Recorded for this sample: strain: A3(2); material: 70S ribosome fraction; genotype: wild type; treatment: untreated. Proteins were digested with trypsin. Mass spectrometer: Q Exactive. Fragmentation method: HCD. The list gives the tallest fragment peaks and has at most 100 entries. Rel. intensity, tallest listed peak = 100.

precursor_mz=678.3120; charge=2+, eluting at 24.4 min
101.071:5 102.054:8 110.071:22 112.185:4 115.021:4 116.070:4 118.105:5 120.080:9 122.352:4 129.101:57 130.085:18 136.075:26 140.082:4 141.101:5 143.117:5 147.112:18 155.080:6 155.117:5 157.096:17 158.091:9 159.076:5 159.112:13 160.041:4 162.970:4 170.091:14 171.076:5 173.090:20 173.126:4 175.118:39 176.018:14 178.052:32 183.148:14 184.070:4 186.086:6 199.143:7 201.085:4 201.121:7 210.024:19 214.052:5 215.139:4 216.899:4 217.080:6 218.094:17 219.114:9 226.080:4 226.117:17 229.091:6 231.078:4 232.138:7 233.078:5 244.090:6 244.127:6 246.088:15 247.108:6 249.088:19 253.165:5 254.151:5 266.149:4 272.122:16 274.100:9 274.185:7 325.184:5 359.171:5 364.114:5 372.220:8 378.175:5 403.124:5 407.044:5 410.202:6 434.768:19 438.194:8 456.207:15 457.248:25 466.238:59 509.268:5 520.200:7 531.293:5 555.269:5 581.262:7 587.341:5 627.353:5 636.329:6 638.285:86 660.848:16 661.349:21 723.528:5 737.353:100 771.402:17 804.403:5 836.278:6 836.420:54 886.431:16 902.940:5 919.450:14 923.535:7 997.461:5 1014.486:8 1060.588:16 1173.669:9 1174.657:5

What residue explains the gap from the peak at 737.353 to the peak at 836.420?
The spacing comes out at 99.067. That corresponds to valine (V), residue mass 99.068.

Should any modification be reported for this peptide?
Yes, the peptide is modified: oxidation on M5.

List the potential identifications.
VGDTM[Oxidation]VVGDAYGR
Est. probability: 0.99

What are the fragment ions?
129.101 = a2+; 136.075 = imm. Y; 157.096 = b2+; 158.091 = y1-NH3+; 175.118 = y1+; 199.143 = int. VV; 217.080 = int. DT; 219.114 = int. M[Oxidation]V-CO; 231.078 = int. TM[Oxidation]-H2O; 232.138 = y2+; 244.090 = int. GDA; 244.127 = a3+; 247.108 = int. M[Oxidation]V; 249.088 = int. TM[Oxidation]; 272.122 = b3+; 274.100 = int. GDT; 364.114 = int. DTM[Oxidation]; 378.175 = y3-NH3+; 410.202 = y8-NH3++; 456.207 = b5-CH4SO+; 466.238 = y4+; 520.200 = b5+; 555.269 = b6-CH4SO+; 581.262 = y5+; 638.285 = y6+; 737.353 = y7+; 836.420 = y8+; 919.450 = y9-CH4SO+

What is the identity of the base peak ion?
What appears at m/z 737.353 is y7+, namely the last 7 residues (VGDAYGR), charge 1+.

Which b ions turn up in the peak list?
b2, b3 and b5.